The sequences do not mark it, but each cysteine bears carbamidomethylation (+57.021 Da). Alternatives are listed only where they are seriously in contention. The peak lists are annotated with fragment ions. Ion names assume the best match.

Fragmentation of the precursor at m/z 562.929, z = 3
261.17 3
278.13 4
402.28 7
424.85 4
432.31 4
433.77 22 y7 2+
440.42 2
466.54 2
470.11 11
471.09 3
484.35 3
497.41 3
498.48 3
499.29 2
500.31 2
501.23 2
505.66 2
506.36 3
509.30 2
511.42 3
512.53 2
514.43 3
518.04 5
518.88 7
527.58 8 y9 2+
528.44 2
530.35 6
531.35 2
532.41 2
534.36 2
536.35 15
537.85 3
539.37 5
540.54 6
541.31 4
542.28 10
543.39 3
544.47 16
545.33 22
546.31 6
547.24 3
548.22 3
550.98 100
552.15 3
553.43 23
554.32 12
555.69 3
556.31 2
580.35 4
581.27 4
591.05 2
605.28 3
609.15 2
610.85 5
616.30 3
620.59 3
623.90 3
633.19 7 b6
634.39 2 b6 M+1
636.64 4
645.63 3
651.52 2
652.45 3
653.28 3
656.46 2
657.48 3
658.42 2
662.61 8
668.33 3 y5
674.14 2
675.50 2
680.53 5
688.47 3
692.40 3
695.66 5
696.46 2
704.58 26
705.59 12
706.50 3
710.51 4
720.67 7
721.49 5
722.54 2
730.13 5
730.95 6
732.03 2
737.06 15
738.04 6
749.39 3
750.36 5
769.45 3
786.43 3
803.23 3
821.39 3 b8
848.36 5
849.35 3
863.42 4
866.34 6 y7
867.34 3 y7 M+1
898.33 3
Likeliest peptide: NNGYAISTPTSDQYR
How sure: probable, 90%
Not ruled out: none
Elemental formula: C71H107N21O27; Calculated monoisotopic mass: 1685.7645 Da; Bonds covered: 3 of 14; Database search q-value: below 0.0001; Measured neutral mass: 1685.765 Da; Order taken from the database: N1-I6, S7-T8, P9-T10, S11-R15

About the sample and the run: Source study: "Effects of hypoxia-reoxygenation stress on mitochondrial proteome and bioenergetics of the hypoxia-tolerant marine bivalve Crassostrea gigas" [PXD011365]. The sample is from Magallana gigas. Sample conditions: material: gill mitochondria; extract: phosphoprotein-enriched mitochondrial proteins. Protease: trypsin. Fragment tolerance: 0.5 m/z.